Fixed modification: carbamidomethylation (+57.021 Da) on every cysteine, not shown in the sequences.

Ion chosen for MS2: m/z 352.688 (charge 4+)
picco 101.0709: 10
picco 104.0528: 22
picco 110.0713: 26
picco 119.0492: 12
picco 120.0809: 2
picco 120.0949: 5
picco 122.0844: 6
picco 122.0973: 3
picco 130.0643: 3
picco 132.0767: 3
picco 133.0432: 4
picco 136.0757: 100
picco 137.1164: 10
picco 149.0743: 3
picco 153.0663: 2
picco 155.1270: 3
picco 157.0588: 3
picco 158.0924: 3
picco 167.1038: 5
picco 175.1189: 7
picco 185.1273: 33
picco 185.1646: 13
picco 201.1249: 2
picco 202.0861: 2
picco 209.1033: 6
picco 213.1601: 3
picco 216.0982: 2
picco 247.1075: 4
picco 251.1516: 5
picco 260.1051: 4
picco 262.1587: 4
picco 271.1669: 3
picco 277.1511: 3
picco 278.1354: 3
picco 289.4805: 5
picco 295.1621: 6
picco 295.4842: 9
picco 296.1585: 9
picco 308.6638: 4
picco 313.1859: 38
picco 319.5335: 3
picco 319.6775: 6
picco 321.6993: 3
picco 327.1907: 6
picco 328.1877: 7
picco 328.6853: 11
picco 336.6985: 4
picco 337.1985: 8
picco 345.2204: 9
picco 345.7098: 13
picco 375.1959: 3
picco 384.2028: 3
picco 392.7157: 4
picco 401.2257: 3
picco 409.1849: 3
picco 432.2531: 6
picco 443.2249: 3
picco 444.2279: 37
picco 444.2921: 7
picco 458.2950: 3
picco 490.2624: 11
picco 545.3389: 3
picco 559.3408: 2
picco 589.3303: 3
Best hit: K[+8.0142]AHLTNQYMQR[+10.0083]
Posterior probability: 0.99
Modifications: a heavy SILAC label on K1 and a heavy SILAC label on R11
Molecular formula: C47[13C]12H96N14[15N]6O17S
Matched intensity: 61%
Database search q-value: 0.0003
Species: Homo sapiens
Neutral mass: 1406.723 Da
Order taken from the database: K1-L4
Assigned peaks:
picco 101.0709: 10 [immonium Q]
picco 104.0528: 22 [immonium M]
picco 110.0713: 26 [immonium H]
picco 119.0492: 12 [unknown]
picco 120.0809: 2 [unknown]
picco 120.0949: 5 [unknown]
picco 122.0844: 6 [unknown]
picco 122.0973: 3 [unknown]
picco 130.0643: 3 [unknown]
picco 132.0767: 3 [unknown]
picco 133.0432: 4 [unknown]
picco 136.0757: 100 [immonium Y]
picco 137.1164: 10 [unknown]
picco 149.0743: 3 [unknown]
picco 153.0663: 2 [unknown]
picco 155.1270: 3 [unknown]
picco 157.0588: 3 [unknown]
picco 158.0924: 3 [unknown]
picco 167.1038: 5 [unknown]
picco 175.1189: 7 [unknown]
picco 185.1273: 33 [y1]
picco 185.1646: 13 [unknown]
picco 201.1249: 2 [unknown]
picco 202.0861: 2 [unknown]
picco 209.1033: 6 [internal AH]
picco 213.1601: 3 [unknown]
picco 216.0982: 2 [internal TN]
picco 247.1075: 4 [unknown]
picco 251.1516: 5 [internal HL]
picco 260.1051: 4 [internal MQ]
picco 262.1587: 4 [unknown]
picco 271.1669: 3 [b5-H2O²⁺]
picco 277.1511: 3 [unknown]
picco 278.1354: 3 [unknown]
picco 289.4805: 5 [unknown]
picco 295.1621: 6 [unknown]
picco 295.4842: 9 [unknown]
picco 296.1585: 9 [y2-NH3]
picco 308.6638: 4 [unknown]
picco 313.1859: 38 [y2]
picco 319.5335: 3 [unknown]
picco 319.6775: 6 [unknown]
picco 321.6993: 3 [unknown]
picco 327.1907: 6 [unknown]
picco 328.1877: 7 [b3-NH3]
picco 328.6853: 11 [b6-NH3²⁺]
picco 336.6985: 4 [unknown]
picco 337.1985: 8 [b6²⁺]
picco 345.2204: 9 [unknown]
picco 345.7098: 13 [unknown]
picco 375.1959: 3 [unknown]
picco 384.2028: 3 [unknown]
picco 392.7157: 4 [b7-NH3²⁺]
picco 401.2257: 3 [b7²⁺]
picco 409.1849: 3 [unknown]
picco 432.2531: 6 [unknown]
picco 443.2249: 3 [unknown]
picco 444.2279: 37 [y3]
picco 444.2921: 7 [unknown]
picco 458.2950: 3 [b4]
picco 490.2624: 11 [unknown]
picco 545.3389: 3 [unknown]
picco 559.3408: 2 [b5]
picco 589.3303: 3 [unknown]

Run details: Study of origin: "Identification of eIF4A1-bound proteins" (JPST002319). Organism: Homo sapiens. The sample: strain: HEK293; material: cells; extract: streptavidin pulldown; silac mix: light naive cells vs heavy SBP-tagged eIF4A1-expressing cells. Proteolysis was carried out with trypsin. Spectrometer: Q Exactive.